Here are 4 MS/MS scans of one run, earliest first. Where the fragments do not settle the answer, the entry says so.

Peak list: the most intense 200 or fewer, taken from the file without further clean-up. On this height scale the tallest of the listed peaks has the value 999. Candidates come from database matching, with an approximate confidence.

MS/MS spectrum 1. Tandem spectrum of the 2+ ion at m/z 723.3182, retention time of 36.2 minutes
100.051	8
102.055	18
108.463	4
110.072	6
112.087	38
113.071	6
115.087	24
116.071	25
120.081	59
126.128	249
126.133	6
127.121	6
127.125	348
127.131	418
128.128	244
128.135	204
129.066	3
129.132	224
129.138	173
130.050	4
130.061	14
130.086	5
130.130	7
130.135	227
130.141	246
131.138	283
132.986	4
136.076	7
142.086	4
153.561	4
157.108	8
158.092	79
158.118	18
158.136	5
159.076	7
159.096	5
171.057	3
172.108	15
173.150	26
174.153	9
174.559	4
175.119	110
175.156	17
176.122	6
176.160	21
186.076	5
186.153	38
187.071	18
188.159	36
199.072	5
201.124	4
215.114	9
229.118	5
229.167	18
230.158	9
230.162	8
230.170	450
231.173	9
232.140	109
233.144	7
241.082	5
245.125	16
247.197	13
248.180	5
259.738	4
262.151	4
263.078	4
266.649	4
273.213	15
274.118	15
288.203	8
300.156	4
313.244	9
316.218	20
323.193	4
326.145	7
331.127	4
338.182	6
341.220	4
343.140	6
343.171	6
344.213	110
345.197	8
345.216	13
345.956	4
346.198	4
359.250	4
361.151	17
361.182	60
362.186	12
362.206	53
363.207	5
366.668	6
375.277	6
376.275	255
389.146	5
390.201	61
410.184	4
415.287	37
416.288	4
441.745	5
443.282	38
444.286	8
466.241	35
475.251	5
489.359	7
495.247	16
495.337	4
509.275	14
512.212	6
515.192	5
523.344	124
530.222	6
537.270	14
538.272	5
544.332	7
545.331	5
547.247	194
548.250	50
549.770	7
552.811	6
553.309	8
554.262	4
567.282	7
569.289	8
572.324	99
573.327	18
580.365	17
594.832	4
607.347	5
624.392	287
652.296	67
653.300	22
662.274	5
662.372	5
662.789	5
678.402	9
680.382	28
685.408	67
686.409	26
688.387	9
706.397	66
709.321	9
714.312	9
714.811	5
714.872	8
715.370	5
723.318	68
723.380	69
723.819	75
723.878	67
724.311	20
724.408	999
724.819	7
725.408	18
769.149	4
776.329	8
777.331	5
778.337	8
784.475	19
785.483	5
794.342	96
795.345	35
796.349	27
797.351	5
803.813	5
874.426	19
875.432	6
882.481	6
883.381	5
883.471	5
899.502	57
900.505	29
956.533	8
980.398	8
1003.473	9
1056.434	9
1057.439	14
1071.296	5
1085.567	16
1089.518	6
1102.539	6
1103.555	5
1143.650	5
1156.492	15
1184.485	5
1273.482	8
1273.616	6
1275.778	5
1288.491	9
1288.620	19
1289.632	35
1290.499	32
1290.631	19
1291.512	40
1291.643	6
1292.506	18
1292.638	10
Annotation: 230.170 [tag ion], 127.131 [reporter ion], 127.125 [reporter ion], 131.138 [reporter ion], 126.128 [reporter ion], 130.141 [reporter ion], 128.128 [reporter ion], 130.135 [reporter ion], 129.132 [reporter ion], 128.135 [reporter ion], 129.138 [reporter ion], 175.119 [y1], 794.342 [y8], 158.092 [y1-NH3], 723.819 [precursor^2 isotope], 723.318 [precursor^2], 652.296 [b3], 390.201 [b1], 120.081 [imm(F)], 362.206 [a1], 112.087 [imm(R-NH3)], 795.345 [y8 isotope], 466.241 [y4], 796.349 [y8 2nd isotope], 653.300 [b3 isotope], 245.125 [y2-NH3], 1156.492 [a9], 537.270 [b2], 509.275 [a2], 1056.434 [y10], 709.321 [b4], 714.312 [precursor-H2O^2], 231.173 [tag ion isotope], 157.108 [y1-H2O], 980.398 [b7], 776.329 [y8-H2O], 778.337 [b5-H2O], 130.130 [reporter ion], 126.133 [reporter ion], 127.121 [reporter ion], 176.122 [y1 isotope], 797.351 [y8 3rd isotope], 883.381 [b6], 1184.485 [b9], 363.207 [a1 isotope], 714.811 [precursor-H2O^2 isotope], 777.331 [y8-H2O isotope], 538.272 [b2 isotope], 262.151 [y2]
Suggested sequence: (tmt)-C(cam)FDGSSD(-h2o)GFSR
Confidence: possible, 55%
Alternatives: (tmt)-C(cam)FDGS(-h2o)SDGFSR (unlikely, 20%); (tmt)-C(cam)FDGSS(-h2o)DGFSR (unlikely, 15%)
Protein: Cartilage intermediate layer protein 2 (Cilp2, D3Z7H8); Measured neutral mass: 1444.622 Da

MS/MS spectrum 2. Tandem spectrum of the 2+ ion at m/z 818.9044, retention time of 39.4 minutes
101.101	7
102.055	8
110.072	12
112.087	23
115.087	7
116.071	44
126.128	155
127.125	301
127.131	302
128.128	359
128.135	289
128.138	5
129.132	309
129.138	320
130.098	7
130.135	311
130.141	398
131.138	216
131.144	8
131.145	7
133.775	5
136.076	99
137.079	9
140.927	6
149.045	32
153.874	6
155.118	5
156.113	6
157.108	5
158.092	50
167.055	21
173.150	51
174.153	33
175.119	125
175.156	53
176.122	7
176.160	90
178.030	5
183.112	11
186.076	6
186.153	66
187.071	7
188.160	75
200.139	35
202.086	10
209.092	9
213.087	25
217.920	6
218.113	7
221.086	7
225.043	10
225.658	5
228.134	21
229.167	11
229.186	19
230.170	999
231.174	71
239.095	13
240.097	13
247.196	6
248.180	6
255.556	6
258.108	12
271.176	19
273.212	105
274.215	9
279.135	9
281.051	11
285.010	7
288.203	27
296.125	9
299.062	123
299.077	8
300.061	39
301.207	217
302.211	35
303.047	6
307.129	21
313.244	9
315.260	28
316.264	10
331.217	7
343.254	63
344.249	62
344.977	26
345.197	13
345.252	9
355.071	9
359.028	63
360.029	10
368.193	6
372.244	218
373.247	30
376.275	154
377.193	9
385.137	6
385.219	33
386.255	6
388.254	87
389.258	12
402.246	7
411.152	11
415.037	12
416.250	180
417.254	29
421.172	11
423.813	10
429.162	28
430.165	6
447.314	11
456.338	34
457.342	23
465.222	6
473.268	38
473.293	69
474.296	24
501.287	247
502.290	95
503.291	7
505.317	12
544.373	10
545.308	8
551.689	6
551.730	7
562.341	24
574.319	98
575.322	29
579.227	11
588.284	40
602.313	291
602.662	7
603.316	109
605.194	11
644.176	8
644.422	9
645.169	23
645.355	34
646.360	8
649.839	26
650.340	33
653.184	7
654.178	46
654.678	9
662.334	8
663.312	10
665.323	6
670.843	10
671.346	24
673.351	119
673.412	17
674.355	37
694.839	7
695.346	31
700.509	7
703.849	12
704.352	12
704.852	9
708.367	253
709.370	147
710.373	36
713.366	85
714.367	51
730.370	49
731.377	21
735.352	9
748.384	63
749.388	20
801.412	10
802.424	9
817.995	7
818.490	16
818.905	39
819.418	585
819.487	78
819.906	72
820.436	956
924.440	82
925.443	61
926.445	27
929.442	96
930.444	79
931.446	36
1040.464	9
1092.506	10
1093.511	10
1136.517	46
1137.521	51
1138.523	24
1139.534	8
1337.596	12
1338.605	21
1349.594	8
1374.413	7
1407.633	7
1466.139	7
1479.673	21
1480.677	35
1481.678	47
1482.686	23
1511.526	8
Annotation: 230.170 [tag ion], 130.141 [reporter ion], 128.128 [reporter ion], 129.138 [reporter ion], 130.135 [reporter ion], 129.132 [reporter ion], 127.131 [reporter ion], 127.125 [reporter ion], 128.135 [reporter ion], 708.367 [y5], 501.287 [b3], 372.244 [b2], 301.207 [b1], 131.138 [reporter ion], 126.128 [reporter ion], 709.370 [y5 isotope], 175.119 [y1], 273.212 [a1], 136.076 [imm(Y)], 929.442 [b7], 502.290 [b3 isotope], 713.366 [b5], 924.440 [y7], 930.444 [b7 isotope], 231.174 [tag ion isotope], 473.293 [a3], 344.249 [a2], 925.443 [y7 isotope], 714.367 [b5 isotope], 1137.521 [y9 isotope], 158.092 [y1-NH3], 1136.517 [y9], 818.905 [precursor^2], 710.373 [y5 2nd isotope], 931.446 [b7 2nd isotope], 302.211 [b1 isotope], 385.219 [y3-NH3], 373.247 [b2 isotope], 429.162 [internal-PDTD], 926.445 [y7 2nd isotope], 288.203 [y2], 474.296 [a3 isotope], 1138.523 [y9 2nd isotope], 112.087 [imm(R-NH3)], 271.176 [y2-NH3], 421.172 [internal-YE(me)N], 1092.506 [b8], 1093.511 [b8 isotope], 345.252 [a2 isotope], 137.079 [imm(Y) isotope], 274.215 [a1 isotope], 102.055 [imm(E)], 131.144 [reporter ion], 1349.594 [b10], 545.308 [y4], 1139.534 [y9 3rd isotope], 131.145 [reporter ion], 503.291 [b3 2nd isotope], 402.246 [y3], 176.122 [y1 isotope], 430.165 [internal-PDTD isotope], 157.108 [y1-H2O], 128.138 [reporter ion]
Suggested sequence: (tmt)-AAEPDTDYE(me)NLR
Confidence: probable, 90%
Alternatives: none found
Mods: a TMT 6/10/11-plex tag on the N-terminus and methylation on E9; Chemical formula: C67[13C]4H110N17[15N]O26; Monoisotopic mass: 1635.7943 Da; Bond coverage: 9 of 11; Protein: Ryanodine receptor 1 (Ryr1, E9PZQ0); Measured neutral mass: 1635.794 Da

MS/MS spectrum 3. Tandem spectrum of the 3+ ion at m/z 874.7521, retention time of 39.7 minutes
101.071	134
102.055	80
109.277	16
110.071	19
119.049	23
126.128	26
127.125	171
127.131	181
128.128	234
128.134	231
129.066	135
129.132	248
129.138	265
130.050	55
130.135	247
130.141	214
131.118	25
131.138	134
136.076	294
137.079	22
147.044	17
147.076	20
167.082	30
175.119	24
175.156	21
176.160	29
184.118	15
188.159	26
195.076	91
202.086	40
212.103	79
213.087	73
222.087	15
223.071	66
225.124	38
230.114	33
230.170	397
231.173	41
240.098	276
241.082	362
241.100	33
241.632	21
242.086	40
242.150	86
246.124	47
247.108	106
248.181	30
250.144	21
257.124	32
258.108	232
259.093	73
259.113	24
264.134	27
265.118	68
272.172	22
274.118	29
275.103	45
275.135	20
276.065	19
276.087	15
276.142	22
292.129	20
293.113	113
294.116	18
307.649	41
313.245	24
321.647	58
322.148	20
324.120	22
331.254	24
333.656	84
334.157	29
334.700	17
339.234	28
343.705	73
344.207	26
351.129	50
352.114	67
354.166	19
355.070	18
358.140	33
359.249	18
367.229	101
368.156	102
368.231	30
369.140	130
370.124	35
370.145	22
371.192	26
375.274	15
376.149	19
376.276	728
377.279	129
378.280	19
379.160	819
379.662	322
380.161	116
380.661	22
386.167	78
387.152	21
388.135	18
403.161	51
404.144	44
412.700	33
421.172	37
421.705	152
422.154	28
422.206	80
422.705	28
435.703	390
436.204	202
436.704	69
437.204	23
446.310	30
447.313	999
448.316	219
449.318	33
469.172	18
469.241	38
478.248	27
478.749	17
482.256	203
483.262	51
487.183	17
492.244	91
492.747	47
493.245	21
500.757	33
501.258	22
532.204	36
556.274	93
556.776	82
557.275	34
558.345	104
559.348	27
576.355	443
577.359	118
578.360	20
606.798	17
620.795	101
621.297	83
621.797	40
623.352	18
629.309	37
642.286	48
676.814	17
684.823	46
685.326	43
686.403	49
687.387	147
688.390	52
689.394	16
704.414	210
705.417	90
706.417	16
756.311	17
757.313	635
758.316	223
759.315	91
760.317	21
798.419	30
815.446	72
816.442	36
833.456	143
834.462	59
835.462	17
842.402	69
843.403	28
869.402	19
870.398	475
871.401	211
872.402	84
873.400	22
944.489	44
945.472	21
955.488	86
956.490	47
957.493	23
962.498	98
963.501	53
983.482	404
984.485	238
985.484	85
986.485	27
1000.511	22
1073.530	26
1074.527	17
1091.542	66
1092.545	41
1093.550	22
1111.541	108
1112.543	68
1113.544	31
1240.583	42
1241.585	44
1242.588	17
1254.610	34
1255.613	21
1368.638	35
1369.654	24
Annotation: 447.313 [y2], 379.160 [b4^2], 376.276 [y1], 757.313 [b4], 870.398 [b5], 576.355 [y3], 983.482 [b6], 230.170 [tag ion], 435.703 [b5^2], 241.082 [internal-EE-H2O], 379.662 [b4^2 isotope], 136.076 [imm(Y)], 240.098 [internal-QE-H2O], 129.138 [reporter ion], 129.132 [reporter ion], 130.135 [reporter ion], 984.485 [b6 isotope], 128.128 [reporter ion], 258.108 [internal-QE], 128.134 [reporter ion], 758.316 [b4 isotope], 448.316 [y2 isotope], 130.141 [reporter ion], 871.401 [b5 isotope], 704.414 [y4], 482.256 [b2], 436.204 [b5^2 isotope], 127.131 [reporter ion], 127.125 [reporter ion], 687.387 [y4-NH3], 833.456 [y5], 131.138 [reporter ion], 101.071 [imm(Q)], 369.140 [internal-EEQ-H2O], 377.279 [y1 isotope], 577.359 [y3 isotope], 380.161 [b4^2 2nd isotope], 293.113 [internal-YE], 1111.541 [b7], 558.345 [y3-H2O], 368.156 [internal-QEQ-H2O], 620.795 [b8^2], 367.229 [b1], 962.498 [y6], 556.274 [b7^2], 492.244 [b6^2], 759.315 [b4 2nd isotope], 705.417 [y4 isotope], 242.150 [internal-LQ], 955.488 [a6], 985.484 [b6 2nd isotope], 872.402 [b5 2nd isotope], 621.297 [b8^2 isotope], 556.776 [b7^2 isotope], 102.055 [imm(E)], 386.167 [internal-QEQ], 343.705 [y4-H2O^2], 259.093 [internal-EE], 815.446 [y5-H2O], 436.704 [b5^2 2nd isotope], 842.402 [a5], 1112.543 [b7 isotope], 265.118 [internal-YE-CO], 1091.542 [y7], 834.462 [y5 isotope], 321.647 [b3^2], 963.501 [y6 isotope], 688.390 [y4-NH3 isotope], 483.262 [b2 isotope], 403.161 [internal-EQY-H2O], 686.403 [y4-H2O], 642.286 [b3], 492.747 [b6^2 isotope], 956.490 [a6 isotope], 684.823 [b9^2], 275.103 [internal-YE-H2O], 1241.585 [b8 isotope], 944.489 [y6-H2O], 404.144 [internal-YEE-H2O], 685.326 [b9^2 isotope], 1240.583 [b8], 1092.545 [y7 isotope], 231.173 [tag ion isotope], 242.086 [internal-EE-H2O isotope], 621.797 [b8^2 2nd isotope], 421.172 [internal-EQY], 816.442 [y5-H2O isotope], 370.124 [internal-EEE-H2O], 1368.638 [b9], 557.275 [b7^2 2nd isotope], 1254.610 [y8], 230.114 [internal-QE-CO], 241.100 [internal-QE-H2O isotope], 449.318 [y2 2nd isotope], 1113.544 [b7 2nd isotope], 368.231 [b1 isotope], 339.234 [a1], 422.154 [internal-YEE], 843.403 [a5 isotope], 986.485 [b6 3rd isotope], 559.348 [y3-H2O isotope], 264.134 [internal-QY-CO], 126.128 [reporter ion], 344.207 [y4-H2O^2 isotope], 371.192 [internal-LQE], 1073.530 [y7-H2O], 259.113 [internal-QE isotope], 957.493 [a6 2nd isotope], 437.204 [b5^2 3rd isotope], 137.079 [imm(Y) isotope], 370.145 [internal-EEQ-H2O isotope], 380.661 [b4^2 3rd isotope], 873.400 [b5 3rd isotope], 1093.550 [y7 2nd isotope], 387.152 [internal-EEQ], 945.472 [y6-NH3], 760.317 [b4 3rd isotope], 241.632 [b2^2], 1255.613 [y8 isotope], 493.245 [b6^2 2nd isotope], 578.360 [y3 2nd isotope], 292.129 [internal-QY], 322.148 [b3^2 isotope], 110.071 [imm(H)], 378.280 [y1 2nd isotope], 276.065 [internal-DC(cam)], 294.116 [internal-YE isotope], 388.135 [internal-EEE], 359.249 [y1-NH3], 1242.588 [b8 2nd isotope], 1074.527 [y7-H2O isotope], 835.462 [y5 2nd isotope], 689.394 [y4-NH3 2nd isotope], 706.417 [y4 2nd isotope], 184.118 [b1^2]
Suggested sequence: (tmt)-HDC(cam)DLLQEQYEEEQEAK(tmt)
Confidence: likely, 75%
Alternatives: none found
Measured neutral mass: 2621.234 Da

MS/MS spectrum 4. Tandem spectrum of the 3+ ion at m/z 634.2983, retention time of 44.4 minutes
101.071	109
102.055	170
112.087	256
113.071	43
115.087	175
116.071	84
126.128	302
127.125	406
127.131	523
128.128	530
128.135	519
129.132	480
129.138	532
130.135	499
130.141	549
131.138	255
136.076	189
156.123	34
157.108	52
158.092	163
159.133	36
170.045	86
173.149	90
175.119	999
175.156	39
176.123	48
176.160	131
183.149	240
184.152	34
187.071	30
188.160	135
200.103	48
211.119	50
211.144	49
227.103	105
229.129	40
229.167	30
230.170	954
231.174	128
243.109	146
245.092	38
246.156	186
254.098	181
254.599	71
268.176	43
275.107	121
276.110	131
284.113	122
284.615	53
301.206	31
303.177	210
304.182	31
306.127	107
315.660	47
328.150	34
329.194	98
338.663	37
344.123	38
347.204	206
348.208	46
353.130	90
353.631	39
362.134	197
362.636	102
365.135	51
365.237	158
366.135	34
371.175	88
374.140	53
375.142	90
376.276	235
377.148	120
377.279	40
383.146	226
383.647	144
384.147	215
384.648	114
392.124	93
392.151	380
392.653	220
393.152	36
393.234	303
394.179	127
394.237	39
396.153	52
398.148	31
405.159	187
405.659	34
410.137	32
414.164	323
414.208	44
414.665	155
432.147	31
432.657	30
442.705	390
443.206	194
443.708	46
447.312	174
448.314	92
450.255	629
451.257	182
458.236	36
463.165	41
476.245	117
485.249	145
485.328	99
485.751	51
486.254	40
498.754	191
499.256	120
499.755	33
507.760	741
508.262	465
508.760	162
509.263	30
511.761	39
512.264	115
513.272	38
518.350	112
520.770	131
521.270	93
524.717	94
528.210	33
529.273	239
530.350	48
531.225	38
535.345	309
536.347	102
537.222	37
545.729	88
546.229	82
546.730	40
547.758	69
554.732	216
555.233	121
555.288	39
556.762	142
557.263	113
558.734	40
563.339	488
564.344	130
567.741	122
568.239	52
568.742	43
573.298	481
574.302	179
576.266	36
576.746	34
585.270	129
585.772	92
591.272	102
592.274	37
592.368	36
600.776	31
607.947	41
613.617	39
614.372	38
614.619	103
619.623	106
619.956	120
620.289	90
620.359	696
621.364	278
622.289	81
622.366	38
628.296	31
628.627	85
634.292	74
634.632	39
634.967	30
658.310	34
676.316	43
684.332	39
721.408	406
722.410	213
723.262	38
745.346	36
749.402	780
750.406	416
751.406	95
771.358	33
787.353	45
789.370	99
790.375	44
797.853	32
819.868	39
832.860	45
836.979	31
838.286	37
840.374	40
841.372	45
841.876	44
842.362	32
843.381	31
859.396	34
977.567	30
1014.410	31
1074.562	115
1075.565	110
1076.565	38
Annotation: 175.119 [y1], 230.170 [tag ion], 749.402 [b5], 620.359 [b4], 450.255 [b2], 130.141 [reporter ion], 129.138 [reporter ion], 128.128 [reporter ion], 127.131 [reporter ion], 128.135 [reporter ion], 130.135 [reporter ion], 563.339 [b3], 573.298 [y5], 129.132 [reporter ion], 750.406 [b5 isotope], 127.125 [reporter ion], 721.408 [a5], 414.164 [y7^2], 535.345 [a3], 393.234 [b1], 126.128 [reporter ion], 621.364 [b4 isotope], 112.087 [imm(R-NH3)], 131.138 [reporter ion], 183.149 [internal-PL-CO], 722.410 [a5 isotope], 347.204 [y3], 362.134 [y6-NH3^2], 136.076 [imm(Y)], 405.159 [y7-H2O^2], 246.156 [y2], 451.257 [b2 isotope], 574.302 [y5 isotope], 102.055 [imm(E)], 158.092 [y1-NH3], 365.237 [a1], 414.665 [y7^2 isotope], 564.344 [b3 isotope], 231.174 [tag ion isotope], 567.741 [y10-H2O^2], 476.245 [y4], 1074.562 [b8], 1075.565 [b8 isotope], 227.103 [internal-EP], 536.347 [a3 isotope], 362.636 [y6-NH3^2 isotope], 329.194 [y3-H2O], 751.406 [b5 2nd isotope], 628.627 [precursor-NH3^3], 568.239 [y10-H2O^2 isotope], 157.108 [y1-H2O], 211.144 [internal-PL], 176.123 [y1 isotope], 348.208 [y3 isotope], 568.742 [y10-H2O^2 2nd isotope], 463.165 [y8-NH3^2], 229.129 [y2-NH3], 555.288 [y5-H2O], 394.237 [b1 isotope], 1076.565 [b8 2nd isotope], 622.366 [b4 2nd isotope], 723.262 [y6-NH3], 458.236 [y4-H2O], 592.368 [a4], 405.659 [y7-H2O^2 isotope], 328.150 [internal-PET], 184.152 [internal-PL-CO isotope], 576.746 [y10^2], 628.296 [precursor-H2O^3], 187.071 [internal-GE]
Suggested sequence: (tmt)-YGIGEPLDSEPETAR with a calcium ion in place of two protons (+37.947 Da); the site is not settled
Confidence: probable, 90%
Alternatives: none found
Protein: Titin (Ttn, A2ASS6); Measured neutral mass: 1899.873 Da

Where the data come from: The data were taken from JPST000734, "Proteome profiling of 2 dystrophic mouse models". Sample from Mus musculus. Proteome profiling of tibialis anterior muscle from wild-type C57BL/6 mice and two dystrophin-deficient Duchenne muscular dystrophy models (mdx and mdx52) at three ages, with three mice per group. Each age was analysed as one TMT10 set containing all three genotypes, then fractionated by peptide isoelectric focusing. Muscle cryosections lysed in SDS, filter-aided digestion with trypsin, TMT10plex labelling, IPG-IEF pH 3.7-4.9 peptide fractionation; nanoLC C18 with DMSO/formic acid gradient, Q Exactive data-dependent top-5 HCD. Conditions of this sample: strain: C57BL/6 background; material: tibialis anterior muscle; health: mixed: healthy and Duchenne muscular dystrophy models; time: 16 weeks of age; multiplexed genotypes: wild type, mdx, mdx52 (3 mice each); fraction: IEF fraction 17. The peptides result from digestion with trypsin. MS/MS on Q Exactive, fragmentation by HCD.